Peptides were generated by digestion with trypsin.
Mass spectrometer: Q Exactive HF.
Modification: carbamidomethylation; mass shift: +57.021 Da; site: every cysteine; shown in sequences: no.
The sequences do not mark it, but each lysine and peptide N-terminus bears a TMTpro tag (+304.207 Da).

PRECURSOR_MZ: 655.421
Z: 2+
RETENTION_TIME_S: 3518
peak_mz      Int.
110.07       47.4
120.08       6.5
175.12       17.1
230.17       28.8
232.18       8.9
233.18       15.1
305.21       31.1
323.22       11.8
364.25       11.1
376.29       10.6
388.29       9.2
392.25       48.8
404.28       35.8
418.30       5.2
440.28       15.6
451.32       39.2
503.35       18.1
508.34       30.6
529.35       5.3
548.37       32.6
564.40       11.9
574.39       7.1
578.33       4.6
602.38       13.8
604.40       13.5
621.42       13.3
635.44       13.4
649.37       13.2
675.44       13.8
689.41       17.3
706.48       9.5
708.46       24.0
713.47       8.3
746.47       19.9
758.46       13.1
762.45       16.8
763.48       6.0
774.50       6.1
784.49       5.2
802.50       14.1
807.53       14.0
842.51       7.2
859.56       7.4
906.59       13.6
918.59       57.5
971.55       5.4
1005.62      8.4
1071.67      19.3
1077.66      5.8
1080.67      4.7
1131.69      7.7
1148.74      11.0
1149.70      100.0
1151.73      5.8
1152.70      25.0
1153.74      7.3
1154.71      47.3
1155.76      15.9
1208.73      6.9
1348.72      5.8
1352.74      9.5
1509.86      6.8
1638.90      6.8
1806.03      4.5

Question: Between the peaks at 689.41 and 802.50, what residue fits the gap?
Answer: The gap equals 113.09 and corresponds to leucine or isoleucine (L/I), which has a residue mass of 113.08.

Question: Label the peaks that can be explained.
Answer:
| m/z | ion |
|---|---|
| 451.32 | y1 +K |
| 508.34 | y2 +G |
| 621.42 | y3 +L |
| 708.46 | y4 +S |
| 918.59 | y6 +PL |
| 392.25 | b1 +S |
| 602.38 | b3 +PL |
| 689.41 | b4 +S |
| 802.50 | b5 +L |
| 604.40 | y3-NH3 |
| 784.49 | b5-H2O |
| 364.25 | a1 |
| 574.39 | a3 |
| 774.50 | a5 |
| 305.21 | whole tag |

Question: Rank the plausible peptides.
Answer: SPLSLGK
Reliability: 0.99

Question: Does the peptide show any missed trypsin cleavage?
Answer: No site was missed.